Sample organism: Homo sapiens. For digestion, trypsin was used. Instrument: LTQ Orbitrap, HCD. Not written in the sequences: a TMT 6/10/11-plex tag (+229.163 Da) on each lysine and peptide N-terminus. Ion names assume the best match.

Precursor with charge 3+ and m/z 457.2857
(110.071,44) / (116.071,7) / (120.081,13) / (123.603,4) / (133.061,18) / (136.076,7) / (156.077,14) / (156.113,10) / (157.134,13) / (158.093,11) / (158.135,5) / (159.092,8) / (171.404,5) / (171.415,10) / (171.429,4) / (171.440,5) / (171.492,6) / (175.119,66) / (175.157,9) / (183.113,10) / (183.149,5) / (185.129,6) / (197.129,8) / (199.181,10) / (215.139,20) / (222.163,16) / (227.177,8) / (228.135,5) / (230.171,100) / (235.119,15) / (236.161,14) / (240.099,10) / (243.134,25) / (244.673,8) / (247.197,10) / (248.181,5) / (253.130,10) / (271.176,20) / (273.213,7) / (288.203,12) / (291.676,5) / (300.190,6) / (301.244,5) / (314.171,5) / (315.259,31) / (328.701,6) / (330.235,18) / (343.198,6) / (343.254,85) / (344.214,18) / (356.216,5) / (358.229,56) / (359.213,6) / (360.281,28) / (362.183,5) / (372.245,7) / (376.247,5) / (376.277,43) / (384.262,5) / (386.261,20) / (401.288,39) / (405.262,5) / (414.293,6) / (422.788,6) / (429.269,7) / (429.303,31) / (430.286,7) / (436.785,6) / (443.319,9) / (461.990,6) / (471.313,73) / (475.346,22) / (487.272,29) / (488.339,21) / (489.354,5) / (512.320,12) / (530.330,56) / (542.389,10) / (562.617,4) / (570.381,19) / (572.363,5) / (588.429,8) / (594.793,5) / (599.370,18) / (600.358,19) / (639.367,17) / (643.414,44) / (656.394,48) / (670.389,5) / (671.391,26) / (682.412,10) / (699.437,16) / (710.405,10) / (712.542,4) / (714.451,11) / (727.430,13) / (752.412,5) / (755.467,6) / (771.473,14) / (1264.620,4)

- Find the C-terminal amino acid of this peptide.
  Arginine (R).

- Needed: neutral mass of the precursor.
  1368.835 Da, which is the difference m/z − 1.00728 multiplied by 3.

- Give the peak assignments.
  175.12: y1 +R; 288.20: y2 +L; 401.29: y3 +L; 530.33: y4 +E; 643.41: y5 +L; 714.45: y6 +A; 771.47: y7 +G; 343.25: b1 +I; 471.31: b2 +Q; 599.37: b3 +Q; 656.39: b4 +G; 727.43: b5 +A; 158.09: y1-17; 271.18: y2-17; 384.26: y3-17; 512.32: y4-18; 639.37: b4-17; 710.41: b5-17; 315.26: a1; 443.32: a2; 699.44: a5; 314.17: ALE internal; 356.22: LEL internal; 230.17: whole tag

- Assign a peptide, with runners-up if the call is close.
  IQQGALELLR
Estimated confidence: 99%